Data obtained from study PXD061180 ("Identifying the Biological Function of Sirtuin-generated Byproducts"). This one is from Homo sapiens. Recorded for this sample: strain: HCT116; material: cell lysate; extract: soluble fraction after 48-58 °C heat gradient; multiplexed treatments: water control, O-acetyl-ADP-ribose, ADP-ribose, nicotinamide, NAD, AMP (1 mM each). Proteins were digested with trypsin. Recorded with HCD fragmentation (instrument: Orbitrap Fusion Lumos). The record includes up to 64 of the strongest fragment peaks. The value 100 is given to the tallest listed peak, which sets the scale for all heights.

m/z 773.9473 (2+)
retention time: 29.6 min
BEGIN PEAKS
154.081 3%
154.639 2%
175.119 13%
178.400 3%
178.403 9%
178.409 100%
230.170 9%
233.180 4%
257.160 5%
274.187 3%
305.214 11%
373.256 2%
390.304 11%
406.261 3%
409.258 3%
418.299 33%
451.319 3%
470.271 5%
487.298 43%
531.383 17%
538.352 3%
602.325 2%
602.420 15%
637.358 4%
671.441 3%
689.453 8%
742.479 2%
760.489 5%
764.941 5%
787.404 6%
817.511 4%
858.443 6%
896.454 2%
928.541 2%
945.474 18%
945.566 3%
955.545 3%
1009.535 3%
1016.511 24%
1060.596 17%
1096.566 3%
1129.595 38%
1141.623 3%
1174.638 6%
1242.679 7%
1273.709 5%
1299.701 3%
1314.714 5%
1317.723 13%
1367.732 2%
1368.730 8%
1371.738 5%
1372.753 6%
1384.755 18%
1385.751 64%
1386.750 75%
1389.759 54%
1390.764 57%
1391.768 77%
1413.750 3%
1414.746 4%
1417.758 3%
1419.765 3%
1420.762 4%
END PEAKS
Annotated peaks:
mz,ion
175.119,y1 +R
274.187,y2 +V
373.256,y3 +V
487.298,y4 +N
602.325,y5 +D
787.404,y7 +GQ
858.443,y8 +A
945.474,y9 +S
1016.511,y10 +A
1129.595,y11 +L
418.299,b1 +[+304.2071]-L
531.383,b2 +L
602.420,b3 +A
689.453,b4 +S
760.489,b5 +A
817.511,b6 +G
945.566,b7 +Q
1060.596,b8 +D
1174.638,b9 +N
1273.709,b10 +V
257.160,y2-NH3
470.271,y4-NH3
671.441,b4-H2O
742.479,b5-H2O
928.541,b7-NH3
390.304,a1
764.941,precursor-H2O++
305.214,cleaved tag
Peptide matches:
* [+304.2071]-LLASAGQDNVVR: 0.99
Mods: a TMTpro tag on the N-terminus | Formula: C60[13C]7H116N18[15N]2O21 | Monoisotopic mass: 1545.8799 Da | Matched intensity: 35% | Backbone bonds with an ion: 11 of 11 | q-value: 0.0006 | Source protein: WD repeat-containing protein 44 (WDR44, Q5JSH3) | Protein positions: 525-536 | Species: Homo sapiens | Order not shown by the fragments: none